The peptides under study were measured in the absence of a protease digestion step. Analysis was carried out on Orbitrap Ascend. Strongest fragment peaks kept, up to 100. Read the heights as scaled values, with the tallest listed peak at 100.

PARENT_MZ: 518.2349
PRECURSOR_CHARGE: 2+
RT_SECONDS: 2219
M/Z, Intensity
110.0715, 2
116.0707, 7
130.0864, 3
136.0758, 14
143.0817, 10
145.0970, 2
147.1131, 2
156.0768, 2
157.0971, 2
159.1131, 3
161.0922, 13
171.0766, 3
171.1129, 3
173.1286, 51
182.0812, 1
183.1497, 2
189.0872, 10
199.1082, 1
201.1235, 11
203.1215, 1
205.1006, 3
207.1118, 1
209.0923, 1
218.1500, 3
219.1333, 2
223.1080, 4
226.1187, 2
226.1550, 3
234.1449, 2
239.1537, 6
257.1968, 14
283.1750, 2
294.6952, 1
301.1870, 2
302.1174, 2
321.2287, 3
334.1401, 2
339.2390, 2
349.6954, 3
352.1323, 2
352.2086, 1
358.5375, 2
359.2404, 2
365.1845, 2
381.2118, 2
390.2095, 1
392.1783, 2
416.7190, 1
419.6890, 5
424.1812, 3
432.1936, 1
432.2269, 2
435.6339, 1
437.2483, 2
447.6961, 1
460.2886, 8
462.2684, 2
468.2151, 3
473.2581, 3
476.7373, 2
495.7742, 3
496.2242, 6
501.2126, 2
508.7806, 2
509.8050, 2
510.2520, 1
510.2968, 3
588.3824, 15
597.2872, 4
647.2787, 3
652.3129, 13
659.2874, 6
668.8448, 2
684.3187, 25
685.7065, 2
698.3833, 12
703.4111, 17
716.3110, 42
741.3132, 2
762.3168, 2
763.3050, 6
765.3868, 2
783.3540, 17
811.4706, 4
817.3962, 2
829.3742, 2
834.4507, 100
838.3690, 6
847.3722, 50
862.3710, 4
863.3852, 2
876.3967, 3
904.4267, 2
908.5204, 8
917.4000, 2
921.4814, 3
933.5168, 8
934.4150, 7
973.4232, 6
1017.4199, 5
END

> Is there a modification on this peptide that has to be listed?
Nope.

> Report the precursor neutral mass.
Using (m/z − 1.00728) × 2, the mass is 1034.455 Da.

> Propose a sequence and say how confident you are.
TSYSSEFSK
Estimated confidence: very high, 99%

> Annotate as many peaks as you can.
y1: 147.1131
y2: 234.1449
y3: 381.2118
y4: 510.2520
y5: 597.2872
y6: 684.3187
y7: 847.3722
y8: 934.4150
b2: 189.0872
y1-17: 130.0864
y7-18: 829.3742
y8-17: 917.4000
b2-18: 171.0766
b3-18: 334.1401
a2: 161.0922
Y immonium: 136.0758
Likely also present: TVMDKTRAL, charge 2, m/z 517.79; its peaks: b2 201.1235, y3 359.2404, y4 460.2886, y5 588.3824, y6 703.4111, y7 834.4507, y8 933.5168